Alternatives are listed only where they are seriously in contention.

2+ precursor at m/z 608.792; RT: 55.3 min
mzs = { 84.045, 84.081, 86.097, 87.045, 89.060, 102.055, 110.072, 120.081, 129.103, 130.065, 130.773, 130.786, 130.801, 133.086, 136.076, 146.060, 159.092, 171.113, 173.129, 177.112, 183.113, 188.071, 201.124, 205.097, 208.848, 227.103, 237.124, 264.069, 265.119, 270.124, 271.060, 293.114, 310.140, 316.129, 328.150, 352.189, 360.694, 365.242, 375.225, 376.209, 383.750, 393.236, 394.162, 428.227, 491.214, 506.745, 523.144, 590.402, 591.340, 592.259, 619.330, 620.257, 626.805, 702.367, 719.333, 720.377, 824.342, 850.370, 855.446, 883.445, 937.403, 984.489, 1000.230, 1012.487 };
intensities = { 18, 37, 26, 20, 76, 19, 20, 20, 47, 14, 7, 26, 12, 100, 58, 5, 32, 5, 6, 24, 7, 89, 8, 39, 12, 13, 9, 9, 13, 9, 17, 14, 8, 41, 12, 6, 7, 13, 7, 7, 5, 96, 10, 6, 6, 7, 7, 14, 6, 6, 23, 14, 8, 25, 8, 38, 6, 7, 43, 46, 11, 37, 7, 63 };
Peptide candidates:
1. RVHPETYEW - 0.99
Modified residues: none | Molecular formula: C56H77N15O16 | Matched intensity: 50% | Bond coverage: 5 of 8 | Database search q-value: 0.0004 | Source protein: Transcription elongation factor SPT6 (SUPT6H, Q7KZ85) | Protein positions: 1057-1065 | Residues whose order the peaks leave open: R1-H3, P4-E5
Fragment ions:
205.097 y1
824.342 y6
393.236 b3
619.330 b5
720.377 b6
360.694 b6++
883.445 b7
1012.487 b8
506.745 b8++
316.129 y2-H2O
375.225 b3-H2O
376.209 b3-NH3
702.367 b6-H2O
365.242 a3
591.340 a5
855.446 a7
984.489 a8
310.140 int(PET-H2O)
328.150 int(PET)
394.162 int(ETY)
491.214 int(PETY)
620.257 int(PETYE)
84.045 immonium E-H2O
102.055 immonium E
110.072 immonium H
136.076 immonium Y
159.092 immonium W

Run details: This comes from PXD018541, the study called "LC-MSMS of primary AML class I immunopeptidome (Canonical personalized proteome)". Taxon: Homo sapiens. Sample conditions: material: leukemic blasts; clinical group: acute myeloid leukemia; extract: MHC class I peptides. No digest: the peptides were measured without adding a protease. Instrument used: Q Exactive HF.